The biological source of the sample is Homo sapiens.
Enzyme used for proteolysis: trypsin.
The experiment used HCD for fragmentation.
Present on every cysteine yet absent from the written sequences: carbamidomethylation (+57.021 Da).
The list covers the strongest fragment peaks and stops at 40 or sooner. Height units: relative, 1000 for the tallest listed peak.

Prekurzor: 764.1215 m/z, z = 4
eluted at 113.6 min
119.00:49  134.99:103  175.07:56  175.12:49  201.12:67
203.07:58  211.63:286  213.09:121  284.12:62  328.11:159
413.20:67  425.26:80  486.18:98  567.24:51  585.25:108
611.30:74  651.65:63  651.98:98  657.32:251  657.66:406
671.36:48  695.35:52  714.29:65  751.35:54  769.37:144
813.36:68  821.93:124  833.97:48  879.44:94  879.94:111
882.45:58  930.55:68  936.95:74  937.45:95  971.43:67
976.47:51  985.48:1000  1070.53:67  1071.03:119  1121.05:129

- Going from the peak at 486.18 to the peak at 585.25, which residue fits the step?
  The step is 99.07; valine (V) has residue mass 99.07 and matches it.

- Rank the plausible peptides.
  DSPDAVEVTGLPDDIPFRNPNTYDIHR
Reliability: very high
Also possible: none in contention

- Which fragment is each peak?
  175.07 a2, 175.12 y1, 201.12 internal VT, 203.07 b2, 213.09 internal PD, 284.12 internal PDA, 328.11 internal PDD, 425.26 y3, 486.18 b5, 567.24 b6-H2O, 585.25 b6, 611.30 internal PDAVEV, 657.32 y16+++, 657.66 y16+++ 13C, 714.29 b7, 813.36 b8, 821.93 y13++, 879.44 y14++, 879.94 y14++ 13C, 936.95 y15++, 937.45 y15++ 13C, 971.43 b10, 976.47 y16-H2O++, 985.48 y16++, 1070.53 y18++, 1071.03 y18++ 13C, 1121.05 y19++

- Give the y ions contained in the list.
  y1, y3, y13, y14, y15, y16, y18 and y19.

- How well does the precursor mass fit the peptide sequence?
  We calculate m/z 764.1204, so the error is +1.4 ppm.